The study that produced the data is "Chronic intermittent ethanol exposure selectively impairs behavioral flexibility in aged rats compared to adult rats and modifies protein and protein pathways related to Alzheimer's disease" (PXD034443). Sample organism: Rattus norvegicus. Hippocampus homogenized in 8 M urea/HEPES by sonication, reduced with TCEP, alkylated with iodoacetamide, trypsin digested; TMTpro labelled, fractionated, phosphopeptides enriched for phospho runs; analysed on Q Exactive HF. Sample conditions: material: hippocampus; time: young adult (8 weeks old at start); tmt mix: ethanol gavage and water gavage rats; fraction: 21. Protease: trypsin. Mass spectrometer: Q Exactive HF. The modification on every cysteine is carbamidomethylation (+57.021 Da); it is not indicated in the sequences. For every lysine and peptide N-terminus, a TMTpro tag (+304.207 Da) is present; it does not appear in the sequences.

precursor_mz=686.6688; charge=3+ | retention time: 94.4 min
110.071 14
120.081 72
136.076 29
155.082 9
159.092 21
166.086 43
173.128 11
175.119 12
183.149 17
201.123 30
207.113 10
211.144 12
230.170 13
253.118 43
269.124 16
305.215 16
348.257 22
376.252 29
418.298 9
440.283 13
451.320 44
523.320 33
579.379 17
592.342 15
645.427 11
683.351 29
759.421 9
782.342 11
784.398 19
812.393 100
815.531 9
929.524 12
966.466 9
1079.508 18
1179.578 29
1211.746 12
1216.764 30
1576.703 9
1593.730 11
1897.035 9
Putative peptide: AFCEPGNVENNGVLSF - 99%
Mods: only the fixed ones | Backbone bonds with an ion: 9 of 15 | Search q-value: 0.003 | Species: Rattus norvegicus | Specificity: one end was not made by the enzyme
Assigned peaks: 812.393 is b4, 120.081 is imm(F), 253.118 is y2, 166.086 is y1, 523.320 is b2, 201.123 is internal LS, 683.351 is b3, 376.252 is b1, 1179.578 is b8, 348.257 is a1, 784.398 is a4, 269.124 is internal PGN, 305.215 is intact tag, 1593.730 is b12, 173.128 is internal LS-28, 155.082 is internal PG, 1576.703 is b12-17, 966.466 is b6